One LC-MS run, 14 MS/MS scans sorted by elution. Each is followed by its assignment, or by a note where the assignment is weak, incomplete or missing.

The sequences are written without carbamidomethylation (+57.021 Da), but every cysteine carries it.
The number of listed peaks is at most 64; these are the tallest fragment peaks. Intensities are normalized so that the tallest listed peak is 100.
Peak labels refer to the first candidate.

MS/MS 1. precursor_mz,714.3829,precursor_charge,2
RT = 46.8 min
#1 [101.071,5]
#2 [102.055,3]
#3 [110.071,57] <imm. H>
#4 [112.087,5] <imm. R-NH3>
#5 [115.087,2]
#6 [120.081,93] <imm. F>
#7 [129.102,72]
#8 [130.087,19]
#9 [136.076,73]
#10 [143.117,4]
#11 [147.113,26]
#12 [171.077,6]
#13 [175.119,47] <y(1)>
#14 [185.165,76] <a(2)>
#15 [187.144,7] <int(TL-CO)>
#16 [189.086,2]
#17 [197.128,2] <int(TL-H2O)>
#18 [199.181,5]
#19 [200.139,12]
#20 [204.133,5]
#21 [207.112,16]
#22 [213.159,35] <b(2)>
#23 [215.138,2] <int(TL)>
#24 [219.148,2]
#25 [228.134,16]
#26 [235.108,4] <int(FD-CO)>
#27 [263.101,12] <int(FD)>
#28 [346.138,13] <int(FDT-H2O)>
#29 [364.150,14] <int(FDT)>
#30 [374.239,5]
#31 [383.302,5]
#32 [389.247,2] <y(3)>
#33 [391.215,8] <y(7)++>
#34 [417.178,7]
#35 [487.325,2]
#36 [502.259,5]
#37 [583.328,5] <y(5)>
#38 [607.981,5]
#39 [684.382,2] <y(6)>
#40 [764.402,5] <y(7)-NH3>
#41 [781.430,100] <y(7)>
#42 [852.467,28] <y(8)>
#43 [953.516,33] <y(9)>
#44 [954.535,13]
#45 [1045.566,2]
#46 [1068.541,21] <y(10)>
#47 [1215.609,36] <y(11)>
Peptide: IVFDTAPTGHTLR
Certainty: very high
Theoretical neutral mass: 1426.7569 Da | Explained intensity: 66% | Backbone bonds with an ion: 9 of 12 | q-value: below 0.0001

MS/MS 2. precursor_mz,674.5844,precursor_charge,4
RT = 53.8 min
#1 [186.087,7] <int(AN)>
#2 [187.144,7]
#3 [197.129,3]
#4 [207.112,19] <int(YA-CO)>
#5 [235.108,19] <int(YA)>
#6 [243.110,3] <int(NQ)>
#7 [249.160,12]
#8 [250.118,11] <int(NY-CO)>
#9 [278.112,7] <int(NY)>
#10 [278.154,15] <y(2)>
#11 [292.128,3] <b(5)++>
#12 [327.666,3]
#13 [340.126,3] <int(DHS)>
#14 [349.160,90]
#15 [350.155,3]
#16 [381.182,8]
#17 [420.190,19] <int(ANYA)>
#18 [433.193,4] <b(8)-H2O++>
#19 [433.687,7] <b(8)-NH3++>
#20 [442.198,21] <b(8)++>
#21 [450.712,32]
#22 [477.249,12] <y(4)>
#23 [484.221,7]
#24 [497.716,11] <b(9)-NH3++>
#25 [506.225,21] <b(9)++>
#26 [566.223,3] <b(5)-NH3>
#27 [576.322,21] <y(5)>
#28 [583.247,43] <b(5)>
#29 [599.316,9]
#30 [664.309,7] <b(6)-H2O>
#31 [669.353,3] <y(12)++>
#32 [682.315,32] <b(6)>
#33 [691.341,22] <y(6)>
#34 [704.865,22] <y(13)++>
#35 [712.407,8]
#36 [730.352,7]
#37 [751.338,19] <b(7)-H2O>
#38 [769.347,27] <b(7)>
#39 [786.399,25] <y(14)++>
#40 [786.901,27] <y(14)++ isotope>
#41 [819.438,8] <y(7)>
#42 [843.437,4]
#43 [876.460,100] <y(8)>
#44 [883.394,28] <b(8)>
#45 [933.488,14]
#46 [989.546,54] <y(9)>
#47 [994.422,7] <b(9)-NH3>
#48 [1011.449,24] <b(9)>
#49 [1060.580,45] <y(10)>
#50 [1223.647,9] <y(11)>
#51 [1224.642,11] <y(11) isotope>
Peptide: KDHSDVSNQLYANYAIGKDVQAMK
Certainty: very high
Theoretical neutral mass: 2694.3072 Da | Explained intensity: 78% | Backbone bonds with an ion: 17 of 23 | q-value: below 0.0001

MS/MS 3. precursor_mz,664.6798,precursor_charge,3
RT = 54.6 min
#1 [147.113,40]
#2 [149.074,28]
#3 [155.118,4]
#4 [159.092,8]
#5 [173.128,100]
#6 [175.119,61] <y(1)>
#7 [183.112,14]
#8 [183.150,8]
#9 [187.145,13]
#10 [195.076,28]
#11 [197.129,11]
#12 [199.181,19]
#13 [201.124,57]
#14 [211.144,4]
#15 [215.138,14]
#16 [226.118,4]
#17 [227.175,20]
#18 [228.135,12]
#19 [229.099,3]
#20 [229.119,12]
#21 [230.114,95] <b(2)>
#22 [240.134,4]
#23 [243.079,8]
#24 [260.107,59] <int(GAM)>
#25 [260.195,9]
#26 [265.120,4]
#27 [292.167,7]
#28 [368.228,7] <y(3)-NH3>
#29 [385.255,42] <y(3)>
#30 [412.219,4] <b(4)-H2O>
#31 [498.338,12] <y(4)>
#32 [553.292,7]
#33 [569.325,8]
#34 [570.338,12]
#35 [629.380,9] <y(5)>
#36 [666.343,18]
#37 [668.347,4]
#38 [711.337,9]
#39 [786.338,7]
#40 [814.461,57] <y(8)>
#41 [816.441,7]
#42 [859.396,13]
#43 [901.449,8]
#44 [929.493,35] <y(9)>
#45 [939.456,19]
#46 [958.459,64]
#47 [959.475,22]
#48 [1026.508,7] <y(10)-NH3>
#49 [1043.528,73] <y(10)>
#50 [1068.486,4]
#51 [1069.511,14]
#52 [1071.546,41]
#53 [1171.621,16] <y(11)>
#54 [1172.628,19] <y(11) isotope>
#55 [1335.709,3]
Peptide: TQVTVEYKNDGGAMIPIR
Certainty: very high
Theoretical neutral mass: 1991.0146 Da | Explained intensity: 42% | Backbone bonds with an ion: 9 of 17 | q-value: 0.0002

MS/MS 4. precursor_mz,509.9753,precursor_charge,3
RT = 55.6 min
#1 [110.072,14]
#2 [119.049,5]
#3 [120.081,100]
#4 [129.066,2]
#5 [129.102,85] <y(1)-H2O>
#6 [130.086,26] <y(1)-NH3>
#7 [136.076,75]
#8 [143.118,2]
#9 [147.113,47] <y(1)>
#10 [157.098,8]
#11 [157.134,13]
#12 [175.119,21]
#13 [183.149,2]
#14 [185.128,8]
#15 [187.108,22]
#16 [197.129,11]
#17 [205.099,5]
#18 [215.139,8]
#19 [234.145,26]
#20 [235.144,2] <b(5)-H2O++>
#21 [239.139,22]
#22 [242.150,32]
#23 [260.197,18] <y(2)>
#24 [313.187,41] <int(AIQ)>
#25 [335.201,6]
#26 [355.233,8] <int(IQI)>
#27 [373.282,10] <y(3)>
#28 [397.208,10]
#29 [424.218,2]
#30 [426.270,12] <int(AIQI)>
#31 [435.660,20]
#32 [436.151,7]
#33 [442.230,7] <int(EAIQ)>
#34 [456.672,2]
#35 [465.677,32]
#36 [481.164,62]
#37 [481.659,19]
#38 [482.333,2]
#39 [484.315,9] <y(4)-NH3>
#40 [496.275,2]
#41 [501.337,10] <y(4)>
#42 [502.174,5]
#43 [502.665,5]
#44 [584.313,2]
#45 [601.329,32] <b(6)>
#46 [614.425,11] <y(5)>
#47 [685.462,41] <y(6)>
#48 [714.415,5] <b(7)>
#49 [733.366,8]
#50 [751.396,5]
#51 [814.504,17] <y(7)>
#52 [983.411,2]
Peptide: LKGSTNLEAIQIIK
Certainty: very high
Theoretical neutral mass: 1526.9032 Da | Explained intensity: 40% | Backbone bonds with an ion: 8 of 13 | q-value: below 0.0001

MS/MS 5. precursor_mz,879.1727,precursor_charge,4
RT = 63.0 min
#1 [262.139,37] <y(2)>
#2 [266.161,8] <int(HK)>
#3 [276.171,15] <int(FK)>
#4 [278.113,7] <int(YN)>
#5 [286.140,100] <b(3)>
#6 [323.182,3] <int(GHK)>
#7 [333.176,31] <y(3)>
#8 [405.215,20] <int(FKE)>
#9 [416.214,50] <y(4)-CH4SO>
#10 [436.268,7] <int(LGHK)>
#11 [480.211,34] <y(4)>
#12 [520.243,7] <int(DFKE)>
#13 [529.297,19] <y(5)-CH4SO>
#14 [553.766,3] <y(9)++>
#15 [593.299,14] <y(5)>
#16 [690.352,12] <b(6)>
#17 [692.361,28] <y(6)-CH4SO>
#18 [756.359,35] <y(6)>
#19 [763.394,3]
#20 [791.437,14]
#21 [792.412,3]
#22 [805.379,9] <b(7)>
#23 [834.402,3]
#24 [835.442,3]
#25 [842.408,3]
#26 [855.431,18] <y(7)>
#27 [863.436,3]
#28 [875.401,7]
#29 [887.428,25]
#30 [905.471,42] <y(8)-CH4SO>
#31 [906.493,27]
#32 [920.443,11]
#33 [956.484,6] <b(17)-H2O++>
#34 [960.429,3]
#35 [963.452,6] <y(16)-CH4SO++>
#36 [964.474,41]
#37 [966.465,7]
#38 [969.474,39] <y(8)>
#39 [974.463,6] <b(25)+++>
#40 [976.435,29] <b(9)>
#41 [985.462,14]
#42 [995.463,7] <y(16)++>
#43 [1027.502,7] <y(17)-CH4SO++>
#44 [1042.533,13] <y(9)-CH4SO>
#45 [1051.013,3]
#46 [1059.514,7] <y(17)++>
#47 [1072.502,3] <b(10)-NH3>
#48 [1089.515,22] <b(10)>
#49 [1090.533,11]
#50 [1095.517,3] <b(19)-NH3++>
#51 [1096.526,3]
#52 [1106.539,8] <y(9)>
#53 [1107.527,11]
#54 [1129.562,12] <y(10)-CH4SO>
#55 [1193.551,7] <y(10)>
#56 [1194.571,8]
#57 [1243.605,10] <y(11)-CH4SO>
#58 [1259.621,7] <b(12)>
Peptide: GIDFKEDGNILGHKLEYNYNSHNVYIM[+15.9949]ADK
Certainty: very high
Theoretical neutral mass: 3512.6671 Da | Explained intensity: 77% | Backbone bonds with an ion: 17 of 29 | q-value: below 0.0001

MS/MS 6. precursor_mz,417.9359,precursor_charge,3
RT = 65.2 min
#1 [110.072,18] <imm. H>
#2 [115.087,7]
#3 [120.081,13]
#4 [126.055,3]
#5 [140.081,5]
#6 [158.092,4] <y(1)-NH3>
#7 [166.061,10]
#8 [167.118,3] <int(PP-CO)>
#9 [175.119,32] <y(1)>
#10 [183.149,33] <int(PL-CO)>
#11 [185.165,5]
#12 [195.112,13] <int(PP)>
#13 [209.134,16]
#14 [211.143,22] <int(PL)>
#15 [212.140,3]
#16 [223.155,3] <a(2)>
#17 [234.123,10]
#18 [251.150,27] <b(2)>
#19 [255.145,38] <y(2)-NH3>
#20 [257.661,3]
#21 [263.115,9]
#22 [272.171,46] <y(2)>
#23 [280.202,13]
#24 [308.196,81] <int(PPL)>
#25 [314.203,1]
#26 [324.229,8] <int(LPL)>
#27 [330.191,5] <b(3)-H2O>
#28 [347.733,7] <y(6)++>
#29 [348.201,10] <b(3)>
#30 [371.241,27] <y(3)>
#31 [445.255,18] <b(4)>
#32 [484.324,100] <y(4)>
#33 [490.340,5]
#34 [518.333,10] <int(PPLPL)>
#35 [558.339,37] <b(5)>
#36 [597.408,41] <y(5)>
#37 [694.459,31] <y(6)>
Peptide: LHPPLPLLVPR
Certainty: very high
Theoretical neutral mass: 1250.7863 Da | Explained intensity: 86% | Backbone bonds with an ion: 9 of 10 | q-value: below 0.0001

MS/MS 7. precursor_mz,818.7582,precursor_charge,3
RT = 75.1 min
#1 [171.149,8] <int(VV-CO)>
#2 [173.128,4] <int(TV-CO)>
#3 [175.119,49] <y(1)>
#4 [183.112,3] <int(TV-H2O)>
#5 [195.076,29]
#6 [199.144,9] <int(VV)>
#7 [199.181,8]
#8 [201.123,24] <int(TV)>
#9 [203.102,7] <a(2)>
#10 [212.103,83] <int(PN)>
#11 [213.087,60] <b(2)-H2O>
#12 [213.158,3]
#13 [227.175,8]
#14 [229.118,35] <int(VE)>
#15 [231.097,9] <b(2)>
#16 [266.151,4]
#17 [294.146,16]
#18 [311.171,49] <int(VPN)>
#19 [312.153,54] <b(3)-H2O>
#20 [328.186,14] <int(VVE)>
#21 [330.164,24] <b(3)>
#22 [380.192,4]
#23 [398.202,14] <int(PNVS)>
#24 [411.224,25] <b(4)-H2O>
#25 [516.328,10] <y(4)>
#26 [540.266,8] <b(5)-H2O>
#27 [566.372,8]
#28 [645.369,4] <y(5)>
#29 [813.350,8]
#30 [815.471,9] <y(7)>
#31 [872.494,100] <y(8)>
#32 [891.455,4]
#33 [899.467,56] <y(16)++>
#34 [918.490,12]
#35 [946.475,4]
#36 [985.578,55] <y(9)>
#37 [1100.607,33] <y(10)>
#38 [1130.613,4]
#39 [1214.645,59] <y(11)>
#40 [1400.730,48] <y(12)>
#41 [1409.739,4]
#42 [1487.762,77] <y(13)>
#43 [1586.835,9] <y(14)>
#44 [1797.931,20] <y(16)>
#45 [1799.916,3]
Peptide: ETVVEVPNVSWNDIGGLENVKR
Certainty: very high
Theoretical neutral mass: 2453.2551 Da | Explained intensity: 89% | Backbone bonds with an ion: 14 of 21 | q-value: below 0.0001

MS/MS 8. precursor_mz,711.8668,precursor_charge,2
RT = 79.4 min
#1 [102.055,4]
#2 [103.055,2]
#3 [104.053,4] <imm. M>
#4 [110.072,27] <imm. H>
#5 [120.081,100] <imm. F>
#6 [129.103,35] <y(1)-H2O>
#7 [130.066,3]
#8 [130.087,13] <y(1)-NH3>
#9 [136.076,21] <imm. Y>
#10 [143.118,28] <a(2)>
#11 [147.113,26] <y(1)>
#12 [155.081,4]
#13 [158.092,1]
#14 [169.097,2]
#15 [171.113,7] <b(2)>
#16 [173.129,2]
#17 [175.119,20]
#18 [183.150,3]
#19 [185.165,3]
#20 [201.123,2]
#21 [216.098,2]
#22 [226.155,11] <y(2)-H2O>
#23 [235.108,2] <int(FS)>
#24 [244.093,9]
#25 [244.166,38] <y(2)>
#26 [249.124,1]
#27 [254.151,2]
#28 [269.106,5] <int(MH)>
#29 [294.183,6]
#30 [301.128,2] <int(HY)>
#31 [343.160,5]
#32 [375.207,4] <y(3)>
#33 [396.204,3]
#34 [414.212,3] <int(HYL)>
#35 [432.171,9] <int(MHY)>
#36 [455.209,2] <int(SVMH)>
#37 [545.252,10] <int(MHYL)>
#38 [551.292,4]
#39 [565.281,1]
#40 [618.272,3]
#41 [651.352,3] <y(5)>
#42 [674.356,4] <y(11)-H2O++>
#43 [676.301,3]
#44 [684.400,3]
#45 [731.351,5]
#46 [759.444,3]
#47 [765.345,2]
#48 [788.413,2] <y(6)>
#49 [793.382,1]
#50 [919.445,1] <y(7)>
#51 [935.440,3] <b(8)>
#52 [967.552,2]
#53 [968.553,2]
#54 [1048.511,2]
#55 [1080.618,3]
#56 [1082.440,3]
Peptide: GLFSVMHYLMPK
Certainty: very high
Theoretical neutral mass: 1421.7199 Da | Explained intensity: 76% | Backbone bonds with an ion: 8 of 11 | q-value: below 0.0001

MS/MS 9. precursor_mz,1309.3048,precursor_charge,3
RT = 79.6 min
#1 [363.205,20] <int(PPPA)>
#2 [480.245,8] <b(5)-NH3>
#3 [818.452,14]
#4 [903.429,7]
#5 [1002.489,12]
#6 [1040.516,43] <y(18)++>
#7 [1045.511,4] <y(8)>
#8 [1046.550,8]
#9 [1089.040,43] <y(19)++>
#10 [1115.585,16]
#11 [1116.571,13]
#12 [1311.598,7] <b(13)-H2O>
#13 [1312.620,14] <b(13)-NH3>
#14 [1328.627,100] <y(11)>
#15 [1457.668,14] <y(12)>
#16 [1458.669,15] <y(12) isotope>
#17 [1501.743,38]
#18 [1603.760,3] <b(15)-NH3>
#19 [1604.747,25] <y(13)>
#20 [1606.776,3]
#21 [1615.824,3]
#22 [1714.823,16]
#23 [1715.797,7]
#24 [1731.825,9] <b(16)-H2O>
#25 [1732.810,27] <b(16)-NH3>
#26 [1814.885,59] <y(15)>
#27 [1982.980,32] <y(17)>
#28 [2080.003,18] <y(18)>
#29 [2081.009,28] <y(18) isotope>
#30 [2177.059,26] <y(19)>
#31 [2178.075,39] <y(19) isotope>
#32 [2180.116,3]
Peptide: QPIGTSAQSTDKDYKEPPPAPLFEPGELSSWSFYR
Certainty: low

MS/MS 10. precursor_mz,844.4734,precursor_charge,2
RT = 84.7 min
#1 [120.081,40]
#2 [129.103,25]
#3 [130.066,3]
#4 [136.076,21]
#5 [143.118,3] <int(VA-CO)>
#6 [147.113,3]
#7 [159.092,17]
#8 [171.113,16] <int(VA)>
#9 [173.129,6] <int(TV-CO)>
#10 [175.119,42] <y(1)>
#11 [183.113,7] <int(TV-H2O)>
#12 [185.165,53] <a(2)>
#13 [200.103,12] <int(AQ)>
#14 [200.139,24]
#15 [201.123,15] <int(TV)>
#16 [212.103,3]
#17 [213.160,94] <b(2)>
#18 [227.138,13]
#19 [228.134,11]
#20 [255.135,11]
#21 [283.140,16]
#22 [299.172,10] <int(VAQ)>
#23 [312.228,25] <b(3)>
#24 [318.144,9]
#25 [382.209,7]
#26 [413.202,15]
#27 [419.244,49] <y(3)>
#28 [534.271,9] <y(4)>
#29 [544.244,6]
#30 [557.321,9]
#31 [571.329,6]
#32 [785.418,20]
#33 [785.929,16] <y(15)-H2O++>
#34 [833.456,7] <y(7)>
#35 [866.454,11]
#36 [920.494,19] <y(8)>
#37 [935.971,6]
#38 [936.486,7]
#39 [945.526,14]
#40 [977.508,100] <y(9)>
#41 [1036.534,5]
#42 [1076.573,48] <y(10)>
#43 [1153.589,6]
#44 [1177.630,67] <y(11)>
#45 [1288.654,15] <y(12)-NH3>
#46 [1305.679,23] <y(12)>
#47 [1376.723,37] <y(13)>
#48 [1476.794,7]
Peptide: VLVAQTVGSSLVDLMR
Certainty: very high
Theoretical neutral mass: 1686.9338 Da | Explained intensity: 68% | Backbone bonds with an ion: 11 of 15 | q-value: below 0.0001

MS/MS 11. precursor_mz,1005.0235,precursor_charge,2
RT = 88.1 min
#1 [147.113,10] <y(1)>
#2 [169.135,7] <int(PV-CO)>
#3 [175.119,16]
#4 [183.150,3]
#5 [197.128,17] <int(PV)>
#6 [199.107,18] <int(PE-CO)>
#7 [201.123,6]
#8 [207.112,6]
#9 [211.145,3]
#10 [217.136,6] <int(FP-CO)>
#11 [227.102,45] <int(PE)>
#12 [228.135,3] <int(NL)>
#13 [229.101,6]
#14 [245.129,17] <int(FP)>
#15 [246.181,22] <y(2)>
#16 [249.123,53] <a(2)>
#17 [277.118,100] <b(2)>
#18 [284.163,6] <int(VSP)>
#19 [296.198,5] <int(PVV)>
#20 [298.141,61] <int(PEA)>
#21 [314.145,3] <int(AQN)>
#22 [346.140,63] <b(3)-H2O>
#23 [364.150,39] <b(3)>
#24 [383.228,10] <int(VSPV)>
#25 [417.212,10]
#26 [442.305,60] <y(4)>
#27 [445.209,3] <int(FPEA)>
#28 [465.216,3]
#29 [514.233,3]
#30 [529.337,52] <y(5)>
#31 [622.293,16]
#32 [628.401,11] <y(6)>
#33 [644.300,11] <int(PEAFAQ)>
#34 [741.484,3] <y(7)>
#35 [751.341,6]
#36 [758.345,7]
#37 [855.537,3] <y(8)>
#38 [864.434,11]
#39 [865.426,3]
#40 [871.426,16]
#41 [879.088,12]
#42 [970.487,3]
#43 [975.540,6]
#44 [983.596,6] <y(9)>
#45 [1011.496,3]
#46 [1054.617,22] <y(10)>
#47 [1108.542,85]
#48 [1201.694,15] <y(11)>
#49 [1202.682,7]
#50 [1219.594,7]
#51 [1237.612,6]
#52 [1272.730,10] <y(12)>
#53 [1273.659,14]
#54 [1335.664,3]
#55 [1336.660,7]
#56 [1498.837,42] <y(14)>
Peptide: FESFPEAFAQNLVSPVVK
Certainty: very high
Theoretical neutral mass: 2008.0306 Da | Explained intensity: 73% | Backbone bonds with an ion: 14 of 17 | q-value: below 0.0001

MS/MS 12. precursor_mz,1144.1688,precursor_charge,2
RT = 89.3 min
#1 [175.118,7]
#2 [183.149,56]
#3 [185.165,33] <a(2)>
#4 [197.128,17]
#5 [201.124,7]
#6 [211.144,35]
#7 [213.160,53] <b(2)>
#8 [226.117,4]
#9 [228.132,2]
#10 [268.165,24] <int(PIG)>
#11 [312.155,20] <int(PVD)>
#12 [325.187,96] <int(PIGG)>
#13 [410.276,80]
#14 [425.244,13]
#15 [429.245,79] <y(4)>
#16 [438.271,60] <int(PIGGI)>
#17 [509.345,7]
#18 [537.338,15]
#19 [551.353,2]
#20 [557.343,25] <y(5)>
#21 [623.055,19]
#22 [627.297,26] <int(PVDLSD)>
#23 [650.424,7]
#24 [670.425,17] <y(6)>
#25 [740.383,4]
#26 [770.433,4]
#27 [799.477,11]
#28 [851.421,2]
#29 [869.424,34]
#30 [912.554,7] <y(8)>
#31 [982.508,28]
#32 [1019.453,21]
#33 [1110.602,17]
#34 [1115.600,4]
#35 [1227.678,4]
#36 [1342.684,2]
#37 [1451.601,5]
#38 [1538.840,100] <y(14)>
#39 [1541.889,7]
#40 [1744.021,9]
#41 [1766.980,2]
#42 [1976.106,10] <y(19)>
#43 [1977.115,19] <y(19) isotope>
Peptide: IVVPIGGIPVDLSDLELKPQGK
Certainty: high
Theoretical neutral mass: 2286.3199 Da | Explained intensity: 57% | Backbone bonds with an ion: 7 of 21 | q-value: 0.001

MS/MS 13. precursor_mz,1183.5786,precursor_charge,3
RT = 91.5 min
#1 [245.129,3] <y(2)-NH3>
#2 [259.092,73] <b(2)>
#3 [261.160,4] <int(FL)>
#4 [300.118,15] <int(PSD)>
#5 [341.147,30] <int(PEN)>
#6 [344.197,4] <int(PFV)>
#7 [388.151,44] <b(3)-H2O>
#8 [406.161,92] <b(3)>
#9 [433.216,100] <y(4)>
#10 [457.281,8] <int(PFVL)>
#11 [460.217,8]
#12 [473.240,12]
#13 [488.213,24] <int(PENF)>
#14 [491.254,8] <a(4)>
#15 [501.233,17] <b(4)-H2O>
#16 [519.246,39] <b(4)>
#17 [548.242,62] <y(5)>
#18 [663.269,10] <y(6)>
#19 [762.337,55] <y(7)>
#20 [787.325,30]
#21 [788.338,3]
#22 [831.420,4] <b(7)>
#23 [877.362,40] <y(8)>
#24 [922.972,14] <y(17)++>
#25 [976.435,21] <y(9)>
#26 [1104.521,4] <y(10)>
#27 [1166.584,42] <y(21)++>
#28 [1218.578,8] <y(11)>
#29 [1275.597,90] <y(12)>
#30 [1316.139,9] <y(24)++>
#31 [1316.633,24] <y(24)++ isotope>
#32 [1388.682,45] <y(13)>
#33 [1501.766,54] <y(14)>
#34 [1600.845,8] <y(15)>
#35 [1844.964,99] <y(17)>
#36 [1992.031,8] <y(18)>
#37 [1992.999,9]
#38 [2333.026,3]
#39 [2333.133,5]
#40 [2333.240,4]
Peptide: EEFLIQASPSDPENFPFVLIGNKVDVDDGNSR
Certainty: very high
Theoretical neutral mass: 3547.7107 Da | Explained intensity: 93% | Backbone bonds with an ion: 20 of 31 | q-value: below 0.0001

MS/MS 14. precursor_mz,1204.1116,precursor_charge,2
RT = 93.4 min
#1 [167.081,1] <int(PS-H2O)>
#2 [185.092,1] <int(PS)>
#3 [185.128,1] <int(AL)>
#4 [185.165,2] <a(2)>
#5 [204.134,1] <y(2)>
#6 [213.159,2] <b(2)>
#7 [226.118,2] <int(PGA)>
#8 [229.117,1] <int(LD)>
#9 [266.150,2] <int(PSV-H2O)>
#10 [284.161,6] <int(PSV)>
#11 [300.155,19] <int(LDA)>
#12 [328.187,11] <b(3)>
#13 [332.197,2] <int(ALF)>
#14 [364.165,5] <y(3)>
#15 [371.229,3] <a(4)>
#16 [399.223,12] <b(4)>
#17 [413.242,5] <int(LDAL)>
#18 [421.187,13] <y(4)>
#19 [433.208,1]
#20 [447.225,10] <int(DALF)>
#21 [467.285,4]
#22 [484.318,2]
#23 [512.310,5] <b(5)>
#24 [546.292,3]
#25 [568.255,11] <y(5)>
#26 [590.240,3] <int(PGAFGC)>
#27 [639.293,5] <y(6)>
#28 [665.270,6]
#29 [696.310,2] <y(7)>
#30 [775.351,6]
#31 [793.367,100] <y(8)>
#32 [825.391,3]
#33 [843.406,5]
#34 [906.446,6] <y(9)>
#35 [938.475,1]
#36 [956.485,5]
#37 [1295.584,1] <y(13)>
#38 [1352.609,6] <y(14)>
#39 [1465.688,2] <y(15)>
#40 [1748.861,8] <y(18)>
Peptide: VLDALFPSVLGGTCAIPGAFGCGK
Certainty: very high
Theoretical neutral mass: 2406.2076 Da | Explained intensity: 87% | Backbone bonds with an ion: 16 of 23 | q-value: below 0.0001

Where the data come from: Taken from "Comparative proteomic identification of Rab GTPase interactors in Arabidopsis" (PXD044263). The sample originates from Arabidopsis thaliana. Experimental condition: strain: Col-0; material: roots; treatment: naphthyl acetic acid; dose: 5 µM; time: 3 days after treatment (17 days growth); medium: 0.3x Murashige and Skoog, 1% sucrose, liquid; extract: anti-GFP co-immunoprecipitation of crosslinked microsomes. Peptides were generated by digestion with trypsin. The peptides were measured on Q Exactive.